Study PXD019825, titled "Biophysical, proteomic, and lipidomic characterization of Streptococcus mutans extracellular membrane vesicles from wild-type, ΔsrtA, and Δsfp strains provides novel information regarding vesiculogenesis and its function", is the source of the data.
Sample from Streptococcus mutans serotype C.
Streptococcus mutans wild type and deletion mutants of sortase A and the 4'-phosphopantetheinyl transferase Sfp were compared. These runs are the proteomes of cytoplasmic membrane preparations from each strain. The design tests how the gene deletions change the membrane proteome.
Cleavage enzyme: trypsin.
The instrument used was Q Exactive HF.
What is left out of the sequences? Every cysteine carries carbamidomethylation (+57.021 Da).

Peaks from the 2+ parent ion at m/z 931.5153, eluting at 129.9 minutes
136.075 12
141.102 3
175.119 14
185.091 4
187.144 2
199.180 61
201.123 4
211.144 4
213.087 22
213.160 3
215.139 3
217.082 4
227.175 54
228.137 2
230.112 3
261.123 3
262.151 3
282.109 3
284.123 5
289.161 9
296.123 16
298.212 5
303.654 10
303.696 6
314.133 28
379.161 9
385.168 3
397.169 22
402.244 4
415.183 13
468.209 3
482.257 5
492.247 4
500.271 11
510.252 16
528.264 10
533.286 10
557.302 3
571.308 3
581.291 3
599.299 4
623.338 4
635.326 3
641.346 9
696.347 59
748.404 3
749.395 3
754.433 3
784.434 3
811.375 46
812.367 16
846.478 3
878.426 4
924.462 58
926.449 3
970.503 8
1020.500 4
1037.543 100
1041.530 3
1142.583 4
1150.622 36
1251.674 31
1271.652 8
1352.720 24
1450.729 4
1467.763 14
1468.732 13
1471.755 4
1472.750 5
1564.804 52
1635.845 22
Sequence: IIAPDTTILIDYMLNR
Estimated probability: 90%
Competing matches: n/a
Formula: C84H140N20O25S; Theoretical neutral mass: 1861.0019 Da; Precursor mass error: +7.6 ppm; From protein: Adenylosuccinate lyase (purB, P72478); Residues: 311-326; Taxon: Streptococcus mutans
Peak assignments: {"136.075": "Y immonium", "175.119": "y1", "185.091": "int(PD-28)", "187.144": "int(TI-28)", "199.180": "a2", "213.087": "int(PD)", "215.139": "int(TI)", "217.082": "int(DT)", "227.175": "b2", "284.123": "int(APD)", "289.161": "y2", "296.123": "int(PDT-18)", "298.212": "b3", "314.133": "int(PDT)", "402.244": "y3", "415.183": "int(PDTT)", "528.264": "int(PDTTI)", "533.286": "y4", "641.346": "int(PDTTIL)", "696.347": "y5", "811.375": "y6", "924.462": "y7", "1037.543": "y8", "1150.622": "y9", "1251.674": "y10", "1352.720": "y11", "1450.729": "y12-17", "1467.763": "y12", "1564.804": "y13", "1635.845": "y14"}